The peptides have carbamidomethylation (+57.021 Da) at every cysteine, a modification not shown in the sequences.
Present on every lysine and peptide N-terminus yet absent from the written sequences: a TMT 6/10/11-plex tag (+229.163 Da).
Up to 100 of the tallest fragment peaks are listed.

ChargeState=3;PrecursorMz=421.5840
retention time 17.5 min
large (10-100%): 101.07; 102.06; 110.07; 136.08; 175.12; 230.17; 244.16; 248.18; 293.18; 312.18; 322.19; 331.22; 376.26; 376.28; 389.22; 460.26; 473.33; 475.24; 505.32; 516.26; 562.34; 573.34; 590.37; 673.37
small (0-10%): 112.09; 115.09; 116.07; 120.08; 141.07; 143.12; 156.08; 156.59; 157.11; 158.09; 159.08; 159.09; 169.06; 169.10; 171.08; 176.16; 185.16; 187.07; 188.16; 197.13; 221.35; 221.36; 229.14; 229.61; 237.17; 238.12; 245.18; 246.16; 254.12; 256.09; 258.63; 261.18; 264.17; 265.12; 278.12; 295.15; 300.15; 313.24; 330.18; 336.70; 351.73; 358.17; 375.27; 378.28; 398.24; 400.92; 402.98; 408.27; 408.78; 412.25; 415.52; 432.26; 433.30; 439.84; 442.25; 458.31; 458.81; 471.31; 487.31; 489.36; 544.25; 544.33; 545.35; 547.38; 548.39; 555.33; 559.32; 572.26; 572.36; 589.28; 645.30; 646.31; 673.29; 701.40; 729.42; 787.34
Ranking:
1. TELQGEK (prob. 0.98)
Elemental formula: C49[13C]8H97N11[15N]2O18
Theoretical neutral mass: 1261.7284 Da
Error: +1.4 ppm
Matched intensity: 42%
Bonds covered: 6 of 6
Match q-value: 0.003
Species: Oceanidesulfovibrio marinus
Observed mass: 1261.730 Da
Order not fixed by the main ion series: none
Explained peaks: 101.07 = Imm-Q, 102.06 = Imm-E, 230.17 = whole tag, 244.16 = y2-H2O^2+, 331.22 = b1, 336.70 = y4-H2O^2+, 376.28 = y1, 432.26 = a2, 442.25 = b2-H2O, 460.26 = b2, 487.31 = y2-H2O, 505.32 = y2, 544.33 = y3-H2O, 545.35 = a3, 555.33 = b3-H2O, 562.34 = y3, 573.34 = b3, 673.37 = y4-NH3, 701.40 = b4

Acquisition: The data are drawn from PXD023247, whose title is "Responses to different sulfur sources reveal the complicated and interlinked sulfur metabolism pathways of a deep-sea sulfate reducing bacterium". organism=Oceanidesulfovibrio marinus. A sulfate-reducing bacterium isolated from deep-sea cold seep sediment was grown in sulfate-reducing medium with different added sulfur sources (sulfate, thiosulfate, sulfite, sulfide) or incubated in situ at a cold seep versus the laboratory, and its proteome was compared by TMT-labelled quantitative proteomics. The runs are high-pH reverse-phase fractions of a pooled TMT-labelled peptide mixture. Experimental condition: run type: fraction series; strain: CS1; material: cells. The peptides result from digestion with trypsin. Acquisition: HCD on Q Exactive Plus.